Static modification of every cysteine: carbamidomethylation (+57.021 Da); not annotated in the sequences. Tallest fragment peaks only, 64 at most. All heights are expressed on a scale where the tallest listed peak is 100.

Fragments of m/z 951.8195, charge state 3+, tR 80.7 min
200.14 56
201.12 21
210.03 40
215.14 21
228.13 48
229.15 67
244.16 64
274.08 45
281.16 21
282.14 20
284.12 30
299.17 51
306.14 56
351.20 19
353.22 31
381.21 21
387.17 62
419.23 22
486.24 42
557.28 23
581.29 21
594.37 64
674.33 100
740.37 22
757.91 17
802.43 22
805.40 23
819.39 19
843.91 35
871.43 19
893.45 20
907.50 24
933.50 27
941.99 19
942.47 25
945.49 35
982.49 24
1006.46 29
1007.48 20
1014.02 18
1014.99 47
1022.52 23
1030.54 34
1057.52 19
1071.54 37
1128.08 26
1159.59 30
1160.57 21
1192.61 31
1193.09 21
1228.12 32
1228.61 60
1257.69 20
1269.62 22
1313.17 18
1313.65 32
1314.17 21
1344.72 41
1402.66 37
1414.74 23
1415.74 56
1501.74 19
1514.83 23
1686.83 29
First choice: QVAVAELLENVGQVNEHDGGAQPGPVPK with an M+1 precursor
Match probability: 0.90
Chemical formula: C123H198N36O42 | Theoretical neutral mass: 2851.4464 Da | Matched intensity: 44% | Source protein: Wolframin (WFS1, O76024) | Position in protein: 194-221 | Species: Homo sapiens | Order not shown by the fragments: Q1-V2, E9-N10, G12-Q13, N15-E16, G19-Q22, P23-V26, P27-K28
Peak annotations:
- y2, 244.16
- y6, 594.37
- y10, 907.50
- y11, 1022.52
- y12, 1159.59
- y14, 1402.66
- y15, 1501.74
- y17, 1686.83
- y17(2+), 843.91
- y18(2+), 893.45
- y20(2+), 1014.99
- y21(2+), 1071.54
- y22(2+), 1128.08
- y23(2+), 1192.61
- y24(2+), 1228.12
- y26(2+), 1313.17
- b2, 228.13
- b3, 299.17
- b3-18, 281.16
- b3-17, 282.14
- b4-17, 381.21
- b6-17, 581.29
- b21-17(2+), 1057.52
- a2, 200.14
- precursor-18(3+), 945.49
- internal-PGPV, 351.20
- y24(2+)+i, 1228.61

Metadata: Sample organism: Homo sapiens. Recorded for this sample: material: lung tissue; clinical group: adjacent non-malignant lung tissue; method: nanoLC-MS/MS, Q Exactive Plus, data-dependent, label-free. Proteins were cut into peptides with trypsin. The experiment used HCD for fragmentation.